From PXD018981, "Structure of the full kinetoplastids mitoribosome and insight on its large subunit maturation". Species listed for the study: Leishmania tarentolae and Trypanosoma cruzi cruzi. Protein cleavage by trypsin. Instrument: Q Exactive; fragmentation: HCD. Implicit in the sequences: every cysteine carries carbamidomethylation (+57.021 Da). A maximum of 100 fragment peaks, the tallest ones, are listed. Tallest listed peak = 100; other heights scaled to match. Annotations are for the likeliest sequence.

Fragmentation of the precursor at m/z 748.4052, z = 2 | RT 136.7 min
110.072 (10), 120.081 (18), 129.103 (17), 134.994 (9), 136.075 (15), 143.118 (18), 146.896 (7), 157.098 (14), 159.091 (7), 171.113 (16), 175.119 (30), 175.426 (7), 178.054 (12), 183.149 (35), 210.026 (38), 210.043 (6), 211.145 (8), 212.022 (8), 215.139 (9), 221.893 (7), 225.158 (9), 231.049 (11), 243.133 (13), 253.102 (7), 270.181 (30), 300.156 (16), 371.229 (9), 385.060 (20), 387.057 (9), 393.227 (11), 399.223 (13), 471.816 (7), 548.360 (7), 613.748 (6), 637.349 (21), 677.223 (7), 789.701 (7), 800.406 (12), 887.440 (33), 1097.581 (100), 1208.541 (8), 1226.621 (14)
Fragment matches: 175.119: y1 +R, 393.227: y3 +FA, 637.349: y5 +MI, 800.406: y6 +Y, 887.440: y7 +S, 1097.581: y9 +PI, 1226.621: y10 +E, 157.098: b2 +VG, 270.181: b3 +I, 399.223: b4 +E, 129.103: a2, 371.229: a4, 143.118: internal GI-CO, 171.113: internal GI, 183.149: internal PI-CO, 211.145: internal PI, 215.139: internal IE-CO, 243.133: internal IE, 300.156: internal GIE, 120.081: imm. F, 136.075: imm. Y
ID: VGIEPISYMIFAR (prob. 0.99)
Molecular formula: C70H110N16O18S
Theoretical neutral mass: 1494.7905 Da
Precursor mass error: +3.6 ppm
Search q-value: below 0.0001
Protein: Mitochondrial small ribosomal subunit Rsm22 (LtaPh_2403200, A0A640KIN5)
Residues: 642-654
Order taken from the database: V1-G2, P5-I6, M9-I10, F11-A12